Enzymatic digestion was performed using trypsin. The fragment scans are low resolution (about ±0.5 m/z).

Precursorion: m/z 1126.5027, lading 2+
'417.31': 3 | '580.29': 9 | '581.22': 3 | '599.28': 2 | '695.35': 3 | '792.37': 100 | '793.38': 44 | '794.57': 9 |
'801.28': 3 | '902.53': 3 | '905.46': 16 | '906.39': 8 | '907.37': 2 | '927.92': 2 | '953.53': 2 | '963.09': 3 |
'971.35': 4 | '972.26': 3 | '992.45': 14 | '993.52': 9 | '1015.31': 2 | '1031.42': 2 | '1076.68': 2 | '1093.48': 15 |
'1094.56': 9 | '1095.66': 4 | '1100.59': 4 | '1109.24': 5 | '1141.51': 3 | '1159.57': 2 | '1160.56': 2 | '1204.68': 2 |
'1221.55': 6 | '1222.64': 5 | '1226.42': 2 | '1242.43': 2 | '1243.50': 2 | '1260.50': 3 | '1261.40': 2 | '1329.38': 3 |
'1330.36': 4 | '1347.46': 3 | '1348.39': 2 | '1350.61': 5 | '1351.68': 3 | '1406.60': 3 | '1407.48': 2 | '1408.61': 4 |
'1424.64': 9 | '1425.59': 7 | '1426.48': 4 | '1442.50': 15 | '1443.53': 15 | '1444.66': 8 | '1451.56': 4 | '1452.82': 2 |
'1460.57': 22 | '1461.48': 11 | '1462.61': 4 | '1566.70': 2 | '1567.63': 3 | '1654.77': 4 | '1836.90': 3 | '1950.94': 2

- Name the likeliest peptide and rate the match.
  FYSSNSDTEQTSLPDYIER 0.99

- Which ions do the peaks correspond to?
  y3 at 417.31 | y4 at 580.29 | b5 at 599.28 | y5 at 695.35 | y6 at 792.37 | y6 isotope at 793.38 | b7 at 801.28 | y7 at 905.46 | y7 isotope at 906.39 | y17++ at 971.35 | y8 at 992.45 | y8 isotope at 993.52 | b9 at 1031.42 | y9 at 1093.48 | y9 isotope at 1094.56 | b10-H2O at 1141.51 | y10 at 1221.55 | y10 isotope at 1222.64 | b11-H2O at 1242.43 | b11-NH3 at 1243.50 | b11 at 1260.50 | b11 isotope at 1261.40 | b12 at 1347.46 | b12 isotope at 1348.39 | y11 at 1350.61 | y11 isotope at 1351.68 | b13-H2O at 1442.50 | y12 at 1451.56 | b13 at 1460.57 | b13 isotope at 1461.48 | y13 at 1566.70 | b15-H2O at 1654.77 | y16-H2O at 1836.90

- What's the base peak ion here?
  m/z 792.37 is labelled y6, which refers to the last 6 residues (PDYIER), charge 1+.

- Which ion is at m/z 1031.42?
  m/z 1031.42, ion b9, the first 9 residues (FYSSNSDTE), charge 1+.

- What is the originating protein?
  Endoplasmin (CGI_10025730, K1QX26), residues 318 to 336; it is shared, with other genes numbering 1.